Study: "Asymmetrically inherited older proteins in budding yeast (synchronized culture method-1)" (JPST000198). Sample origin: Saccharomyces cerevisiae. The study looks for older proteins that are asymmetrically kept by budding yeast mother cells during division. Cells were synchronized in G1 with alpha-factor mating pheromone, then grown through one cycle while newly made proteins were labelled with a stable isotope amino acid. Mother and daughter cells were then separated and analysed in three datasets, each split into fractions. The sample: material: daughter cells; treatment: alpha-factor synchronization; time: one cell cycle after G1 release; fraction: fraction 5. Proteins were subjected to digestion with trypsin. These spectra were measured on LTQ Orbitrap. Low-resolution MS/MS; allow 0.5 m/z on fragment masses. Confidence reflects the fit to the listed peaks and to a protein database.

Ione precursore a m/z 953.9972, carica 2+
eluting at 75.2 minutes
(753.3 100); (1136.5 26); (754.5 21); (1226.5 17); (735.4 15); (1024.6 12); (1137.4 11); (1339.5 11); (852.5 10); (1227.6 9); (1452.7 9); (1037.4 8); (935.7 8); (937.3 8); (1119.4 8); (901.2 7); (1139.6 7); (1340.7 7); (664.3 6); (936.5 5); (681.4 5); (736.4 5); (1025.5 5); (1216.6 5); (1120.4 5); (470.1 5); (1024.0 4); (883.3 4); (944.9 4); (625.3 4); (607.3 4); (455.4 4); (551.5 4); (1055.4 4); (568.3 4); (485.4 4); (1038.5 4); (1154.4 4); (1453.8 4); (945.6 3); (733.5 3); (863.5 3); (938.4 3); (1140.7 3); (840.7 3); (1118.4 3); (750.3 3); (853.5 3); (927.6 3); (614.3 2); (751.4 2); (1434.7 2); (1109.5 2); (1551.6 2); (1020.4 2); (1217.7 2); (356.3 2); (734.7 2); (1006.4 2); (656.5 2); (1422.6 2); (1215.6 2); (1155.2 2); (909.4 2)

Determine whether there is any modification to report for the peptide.
No, there is none to report.

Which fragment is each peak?
b3 356.3; b4 455.4; y4 470.1; b5-17 551.5; b5 568.3; b6-17 664.3; b6 681.4; y7-18 735.4; y7 753.3; y7 13C 754.5; y8 852.5; y8 13C 853.5; y10-18 1006.4; y10 1024.6; y10 13C 1025.5; b10-18 1037.4; b10 1055.4; b11-18 1136.5; b11-18 13C 1137.4; y11 1139.6; y11 13C 1140.7; y12 1226.5; y12 13C 1227.6; y13 1339.5; y13 13C 1340.7; y14-18 1434.7; y14 1452.7; y14 13C 1453.8

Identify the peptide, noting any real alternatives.
NLQVIISDATVPGEGEHK 99%

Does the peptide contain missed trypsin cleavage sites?
It has none.

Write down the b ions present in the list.
b3, b4, b5, b6 and b10.